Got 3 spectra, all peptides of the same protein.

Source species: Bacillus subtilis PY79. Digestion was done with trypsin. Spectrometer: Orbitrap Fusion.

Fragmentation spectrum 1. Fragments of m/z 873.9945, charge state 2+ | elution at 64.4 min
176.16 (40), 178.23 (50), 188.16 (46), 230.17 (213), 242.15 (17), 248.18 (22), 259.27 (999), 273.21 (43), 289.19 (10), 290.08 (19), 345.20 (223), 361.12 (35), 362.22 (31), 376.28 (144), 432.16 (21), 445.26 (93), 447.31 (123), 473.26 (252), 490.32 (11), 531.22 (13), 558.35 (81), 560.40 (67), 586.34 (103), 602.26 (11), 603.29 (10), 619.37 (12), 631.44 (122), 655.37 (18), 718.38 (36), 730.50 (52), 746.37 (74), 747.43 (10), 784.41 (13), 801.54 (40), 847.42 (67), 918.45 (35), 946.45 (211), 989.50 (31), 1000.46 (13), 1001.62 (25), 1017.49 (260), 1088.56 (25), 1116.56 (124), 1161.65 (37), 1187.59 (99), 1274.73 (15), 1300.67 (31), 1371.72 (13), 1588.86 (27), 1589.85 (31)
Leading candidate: (tmt)-DQIC(cam)EAAVALAK(tmt) (confident, 99%)
Marked peaks:
176.16 40 unknown
178.23 50 unknown
188.16 46 unknown
230.17 213 cleaved tag
242.15 17 int. QI
248.18 22 unknown
259.27 999 unknown
273.21 43 unknown
289.19 10 unknown
290.08 19 int. C(cam)E
345.20 223 b1
361.12 35 int. C(cam)EA
362.22 31 unknown
376.28 144 y1
432.16 21 int. C(cam)EAA
445.26 93 a2
447.31 123 y2
473.26 252 b2
490.32 11 unknown
531.22 13 int. QIC(cam)E
558.35 81 a3
560.40 67 y3
586.34 103 b3
602.26 11 unknown
603.29 10 unknown
619.37 12 unknown
631.44 122 y4
655.37 18 unknown
718.38 36 a4
730.50 52 y5
746.37 74 b4
747.43 10 unknown
784.41 13 unknown
801.54 40 y6
847.42 67 unknown
918.45 35 a6
946.45 211 b6
989.50 31 unknown
1000.46 13 b7-NH3
1001.62 25 y8
1017.49 260 b7
1088.56 25 a8
1116.56 124 b8
1161.65 37 y9
1187.59 99 b9
1274.73 15 y10
1300.67 31 b10
1371.72 13 b11
1588.86 27 unknown
1589.85 31 unknown

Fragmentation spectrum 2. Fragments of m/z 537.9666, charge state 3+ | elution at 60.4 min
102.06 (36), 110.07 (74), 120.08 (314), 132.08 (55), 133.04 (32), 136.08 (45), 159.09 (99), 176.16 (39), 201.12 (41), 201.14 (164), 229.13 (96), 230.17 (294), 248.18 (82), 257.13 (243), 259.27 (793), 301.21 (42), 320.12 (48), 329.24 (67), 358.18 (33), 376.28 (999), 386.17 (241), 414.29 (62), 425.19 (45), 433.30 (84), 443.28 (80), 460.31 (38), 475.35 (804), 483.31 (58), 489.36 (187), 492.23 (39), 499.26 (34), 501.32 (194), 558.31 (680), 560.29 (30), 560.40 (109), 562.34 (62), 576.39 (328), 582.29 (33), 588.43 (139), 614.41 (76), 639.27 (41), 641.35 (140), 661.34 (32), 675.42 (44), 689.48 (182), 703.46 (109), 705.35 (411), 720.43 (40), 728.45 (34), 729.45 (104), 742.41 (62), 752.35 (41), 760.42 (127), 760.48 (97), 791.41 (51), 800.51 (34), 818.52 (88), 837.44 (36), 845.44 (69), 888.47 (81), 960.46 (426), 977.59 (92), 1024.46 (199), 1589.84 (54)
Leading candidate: (tmt)-VNDM(ox)FGDIVK(tmt) (confident, 99%)
Marked peaks:
102.06 36 unknown
110.07 74 unknown
120.08 314 Imm-F
132.08 55 unknown
133.04 32 unknown
136.08 45 unknown
159.09 99 unknown
176.16 39 unknown
201.12 41 unknown
201.14 164 unknown
229.13 96 unknown
230.17 294 cleaved tag
248.18 82 unknown
257.13 243 unknown
259.27 793 unknown
301.21 42 unknown
320.12 48 int. FGD
329.24 67 b1
358.18 33 unknown
376.28 999 y1
386.17 241 unknown
414.29 62 unknown
425.19 45 unknown
433.30 84 unknown
443.28 80 b2
460.31 38 unknown
475.35 804 y2
483.31 58 unknown
489.36 187 unknown
492.23 39 unknown
499.26 34 unknown
501.32 194 unknown
558.31 680 b3
560.29 30 unknown
560.40 109 unknown
562.34 62 unknown
576.39 328 unknown
582.29 33 unknown
588.43 139 y3
614.41 76 unknown
639.27 41 unknown
641.35 140 b4-CH4SO
661.34 32 unknown
675.42 44 unknown
689.48 182 unknown
703.46 109 y4
705.35 411 b4
720.43 40 unknown
728.45 34 unknown
729.45 104 unknown
742.41 62 unknown
752.35 41 unknown
760.42 127 unknown
760.48 97 y5
791.41 51 unknown
800.51 34 unknown
818.52 88 unknown
837.44 36 unknown
845.44 69 b6-CH4SO
888.47 81 unknown
960.46 426 b7-CH4SO
977.59 92 unknown
1024.46 199 b7
1589.84 54 unknown

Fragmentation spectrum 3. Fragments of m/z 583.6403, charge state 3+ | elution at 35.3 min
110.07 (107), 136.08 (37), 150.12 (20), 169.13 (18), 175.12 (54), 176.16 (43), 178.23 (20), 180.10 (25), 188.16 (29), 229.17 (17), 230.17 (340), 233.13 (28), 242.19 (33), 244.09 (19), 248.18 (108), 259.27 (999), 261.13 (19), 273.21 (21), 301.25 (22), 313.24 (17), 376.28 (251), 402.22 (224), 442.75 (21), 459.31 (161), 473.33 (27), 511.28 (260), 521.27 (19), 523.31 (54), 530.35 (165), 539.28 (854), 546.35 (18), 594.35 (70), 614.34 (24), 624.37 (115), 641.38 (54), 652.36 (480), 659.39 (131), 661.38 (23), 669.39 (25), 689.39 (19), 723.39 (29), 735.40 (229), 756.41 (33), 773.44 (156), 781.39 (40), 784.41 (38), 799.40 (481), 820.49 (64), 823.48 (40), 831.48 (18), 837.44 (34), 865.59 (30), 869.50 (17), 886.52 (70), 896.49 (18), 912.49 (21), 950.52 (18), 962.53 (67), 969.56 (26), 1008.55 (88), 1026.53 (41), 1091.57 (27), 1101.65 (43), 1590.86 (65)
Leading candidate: (tmt)-GDHLM(ox)INEAM(ox)K(tmt) (confident, 99%)
Marked peaks:
110.07 107 Imm-H
136.08 37 unknown
150.12 20 unknown
169.13 18 unknown
175.12 54 unknown
176.16 43 unknown
178.23 20 unknown
180.10 25 unknown
188.16 29 unknown
229.17 17 unknown
230.17 340 cleaved tag
233.13 28 int. LM(ox)-CO
242.19 33 unknown
244.09 19 int. NE
248.18 108 unknown
259.27 999 unknown
261.13 19 int. LM(ox)
273.21 21 unknown
301.25 22 unknown
313.24 17 unknown
376.28 251 y1
402.22 224 b2
442.75 21 unknown
459.31 161 y2-CH4SO
473.33 27 unknown
511.28 260 a3
521.27 19 b3-H2O
523.31 54 y2
530.35 165 y3-CH4SO
539.28 854 b3
546.35 18 unknown
594.35 70 y3
614.34 24 unknown
624.37 115 a4
641.38 54 unknown
652.36 480 b4
659.39 131 y4-CH4SO
661.38 23 unknown
669.39 25 unknown
689.39 19 unknown
723.39 29 y4
735.40 229 b5-CH4SO
756.41 33 unknown
773.44 156 y5-CH4SO
781.39 40 b5-H2O
784.41 38 unknown
799.40 481 b5
820.49 64 unknown
823.48 40 unknown
831.48 18 unknown
837.44 34 y5
865.59 30 unknown
869.50 17 unknown
886.52 70 y6-CH4SO
896.49 18 unknown
912.49 21 b6
950.52 18 y6
962.53 67 b7-CH4SO
969.56 26 unknown
1008.55 88 unknown
1026.53 41 b7
1091.57 27 b8-CH4SO
1101.65 43 unknown
1590.86 65 unknown

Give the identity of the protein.
Pyruvate carboxylase (pyc, Q9KWU4).

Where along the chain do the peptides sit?
DQICEAAVALAK (258-269), VNDMFGDIVK (865-874), GDHLMINEAMK (1102-1112).

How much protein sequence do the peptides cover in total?
3% of the sequence (33 out of 1148 residues).